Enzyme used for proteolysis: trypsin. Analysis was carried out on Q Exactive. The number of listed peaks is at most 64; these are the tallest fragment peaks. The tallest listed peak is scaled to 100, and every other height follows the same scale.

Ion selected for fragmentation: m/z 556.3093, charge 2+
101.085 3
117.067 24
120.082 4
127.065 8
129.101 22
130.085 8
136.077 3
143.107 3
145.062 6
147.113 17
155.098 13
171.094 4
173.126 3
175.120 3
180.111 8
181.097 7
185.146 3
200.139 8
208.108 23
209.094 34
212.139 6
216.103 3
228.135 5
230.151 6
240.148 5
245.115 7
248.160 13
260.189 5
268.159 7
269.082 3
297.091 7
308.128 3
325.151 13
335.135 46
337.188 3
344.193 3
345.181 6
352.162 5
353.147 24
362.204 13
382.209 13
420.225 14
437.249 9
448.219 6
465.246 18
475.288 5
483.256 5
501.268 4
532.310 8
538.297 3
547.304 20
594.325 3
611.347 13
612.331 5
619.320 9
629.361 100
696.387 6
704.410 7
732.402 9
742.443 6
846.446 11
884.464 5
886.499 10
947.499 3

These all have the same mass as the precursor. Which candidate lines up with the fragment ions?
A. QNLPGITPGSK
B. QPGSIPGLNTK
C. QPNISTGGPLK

Answer: B

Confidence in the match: 99%
Assignments: {"int GS-28": 117.067, "y1-18": 129.101, "y1-17": 130.085, "int GS": 145.062, "y1": 147.113, "int LN-28": 200.139, "b2-18": 208.108, "b2-17": 209.094, "int LN": 228.135, "y2-18": 230.151, "y2": 248.160, "y3-18": 344.193, "y3-17": 345.181, "b4-18": 352.162, "b4-17": 353.147, "y3": 362.204, "int PGLN": 382.209, "b5-18": 465.246, "y4": 475.288, "b5": 483.256, "y5": 532.310, "prec-18(2+)": 547.304, "y6-18": 611.347, "y6-17": 612.331, "b7-18": 619.320, "y6": 629.361, "b8-18": 732.402, "y7": 742.443, "b9-18": 846.446, "y9": 886.499, "b10-18": 947.499}